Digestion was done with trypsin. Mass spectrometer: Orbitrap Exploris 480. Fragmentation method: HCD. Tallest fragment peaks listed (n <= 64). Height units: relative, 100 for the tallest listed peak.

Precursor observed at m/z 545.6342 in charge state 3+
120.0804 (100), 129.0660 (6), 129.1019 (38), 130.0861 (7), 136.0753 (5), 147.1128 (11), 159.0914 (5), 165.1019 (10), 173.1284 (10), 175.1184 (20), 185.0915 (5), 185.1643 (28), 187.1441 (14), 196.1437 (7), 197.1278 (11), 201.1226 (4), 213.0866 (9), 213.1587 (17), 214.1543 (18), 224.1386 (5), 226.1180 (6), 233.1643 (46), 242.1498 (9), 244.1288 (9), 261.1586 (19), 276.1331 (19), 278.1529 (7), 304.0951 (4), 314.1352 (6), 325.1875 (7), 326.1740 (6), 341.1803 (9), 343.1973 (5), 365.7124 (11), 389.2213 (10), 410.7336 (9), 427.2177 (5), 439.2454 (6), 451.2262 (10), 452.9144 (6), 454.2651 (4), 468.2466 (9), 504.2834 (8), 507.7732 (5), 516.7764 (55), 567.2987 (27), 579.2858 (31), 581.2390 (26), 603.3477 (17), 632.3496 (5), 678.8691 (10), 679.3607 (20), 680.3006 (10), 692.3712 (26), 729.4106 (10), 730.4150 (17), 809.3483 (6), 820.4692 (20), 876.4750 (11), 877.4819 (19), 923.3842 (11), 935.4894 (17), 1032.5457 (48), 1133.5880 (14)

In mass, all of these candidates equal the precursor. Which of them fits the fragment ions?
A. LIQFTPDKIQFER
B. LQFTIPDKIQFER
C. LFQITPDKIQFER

C, LFQITPDKIQFER. Matched b and y ions stand at 14 for A, 14 for B and 16 for C.

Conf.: 0.99
Peak labels: 175.1184 -> y1, 451.2262 -> y3, 226.1180 -> y3++, 579.2858 -> y4, 692.3712 -> y5, 820.4692 -> y6, 410.7336 -> y6++, 935.4894 -> y7, 468.2466 -> y7++, 1032.5457 -> y8, 516.7764 -> y8++, 1133.5880 -> y9, 567.2987 -> y9++, 261.1586 -> b2, 389.2213 -> b3, 603.3477 -> b5, 507.7732 -> y8-H2O++, 678.8691 -> y11-H2O++, 679.3607 -> y11-NH3++, 233.1643 -> a2, 185.0915 -> internal-PD-CO, 213.0866 -> internal-PD, 214.1543 -> internal-QI-CO, 242.1498 -> internal-QI, 244.1288 -> internal-DK, 276.1331 -> internal-FQ, 314.1352 -> internal-TPD, 325.1875 -> internal-QIT-H2O, 341.1803 -> internal-PDK, 343.1973 -> internal-QIT, 427.2177 -> internal-ITPD, 454.2651 -> internal-PDKI, 120.0804 -> F immonium